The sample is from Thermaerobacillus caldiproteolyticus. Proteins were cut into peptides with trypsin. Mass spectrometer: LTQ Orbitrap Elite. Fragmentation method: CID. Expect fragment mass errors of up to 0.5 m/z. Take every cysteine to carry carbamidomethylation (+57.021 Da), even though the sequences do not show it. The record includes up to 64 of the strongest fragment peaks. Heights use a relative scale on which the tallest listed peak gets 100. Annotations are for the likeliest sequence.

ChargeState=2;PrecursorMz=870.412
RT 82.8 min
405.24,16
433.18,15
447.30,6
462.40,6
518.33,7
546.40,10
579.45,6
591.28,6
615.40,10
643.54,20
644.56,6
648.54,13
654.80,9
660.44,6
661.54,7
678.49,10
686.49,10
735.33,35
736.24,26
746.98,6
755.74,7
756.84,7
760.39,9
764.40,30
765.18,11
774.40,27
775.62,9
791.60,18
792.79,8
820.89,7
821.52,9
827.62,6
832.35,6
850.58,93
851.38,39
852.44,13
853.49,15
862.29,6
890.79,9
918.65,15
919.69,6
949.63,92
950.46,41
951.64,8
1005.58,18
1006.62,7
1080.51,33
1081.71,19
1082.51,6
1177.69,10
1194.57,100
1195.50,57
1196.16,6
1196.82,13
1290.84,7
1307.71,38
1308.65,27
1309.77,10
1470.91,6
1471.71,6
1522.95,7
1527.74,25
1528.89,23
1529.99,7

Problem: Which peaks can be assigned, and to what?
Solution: y4 (462.40) | y5 +E (591.28) | y6 +G (648.54) | y7 +S (735.33) | y8 +D (850.58) | y9 +V (949.63) | y10 +M (1080.51) | y11 +N (1194.57) | y12 +L (1307.71) | y13 +Y (1470.91) | y14 +G (1527.74) | y14²⁺ (764.40) | y15²⁺ +I (820.89) | b4 (433.18) | b5 +L (546.40) | b6 +N (660.44) | b7 +M (791.60) | b8 +V (890.79) | b9 +D (1005.58) | b14 (1522.95) | y8-H2O (832.35) | b6-NH3 (643.54) | b7-NH3 (774.40) | a4 (405.24) | a5 (518.33) | b6-NH3 M+1 (644.56) | b7 M+1 (792.79) | y9 M+1 (950.46) | b9 M+1 (1006.62) | y10 M+1 (1081.71) | y11 M+1 (1195.50) | y12 M+1 (1308.65) | y13 M+1 (1471.71) | y14 M+1 (1528.89)

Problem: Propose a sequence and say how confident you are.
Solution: VIGYLNMVDSGEEDAK, probability 0.99

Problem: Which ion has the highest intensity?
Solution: The peak at m/z 1194.57 is y11: the last 11 residues (NMVDSGEEDAK), charge 1+.

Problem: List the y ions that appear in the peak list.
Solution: y4, y5, y6, y7, y8, y9, y10, y11, y12, y13, y14 and y15.

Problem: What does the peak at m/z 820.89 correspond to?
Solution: The peak at m/z 820.89 belongs to y15²⁺, i.e. the last 15 residues (IGYLNMVDSGEEDAK), charge 2+.